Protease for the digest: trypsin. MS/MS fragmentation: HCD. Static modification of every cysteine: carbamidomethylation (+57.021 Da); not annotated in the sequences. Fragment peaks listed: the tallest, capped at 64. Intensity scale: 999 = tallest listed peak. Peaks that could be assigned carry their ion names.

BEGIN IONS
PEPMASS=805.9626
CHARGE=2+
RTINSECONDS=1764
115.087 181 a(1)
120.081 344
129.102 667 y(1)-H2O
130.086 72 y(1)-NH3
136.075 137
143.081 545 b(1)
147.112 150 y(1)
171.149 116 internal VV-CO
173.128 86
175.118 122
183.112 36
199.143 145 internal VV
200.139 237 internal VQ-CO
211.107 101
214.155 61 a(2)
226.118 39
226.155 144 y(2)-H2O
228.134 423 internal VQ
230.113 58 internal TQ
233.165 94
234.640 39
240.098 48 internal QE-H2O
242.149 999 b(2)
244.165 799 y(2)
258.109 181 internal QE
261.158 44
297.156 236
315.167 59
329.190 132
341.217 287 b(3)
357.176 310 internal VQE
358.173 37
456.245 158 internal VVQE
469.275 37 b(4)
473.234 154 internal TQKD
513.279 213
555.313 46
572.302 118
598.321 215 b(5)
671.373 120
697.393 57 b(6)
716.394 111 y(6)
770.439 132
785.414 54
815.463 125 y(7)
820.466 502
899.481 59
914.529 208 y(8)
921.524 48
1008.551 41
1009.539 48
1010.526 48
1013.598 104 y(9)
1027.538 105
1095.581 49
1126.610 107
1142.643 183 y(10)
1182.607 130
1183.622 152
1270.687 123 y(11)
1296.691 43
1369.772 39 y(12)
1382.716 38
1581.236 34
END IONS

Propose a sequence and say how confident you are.
1. (carb)-VVVQEVVVTQKDPK | 0.99

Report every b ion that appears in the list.
b1, b2, b3, b4, b5 and b6.

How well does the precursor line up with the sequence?
Referenced to the computed m/z of 805.9592, the error is +4.2 ppm.

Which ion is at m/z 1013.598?
mz=1013.598; ion=y(9); description=the last 9 residues (VVVTQKDPK), charge 1+

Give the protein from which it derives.
Envoplakin (EVPL, Q92817), residues 1370 to 1383.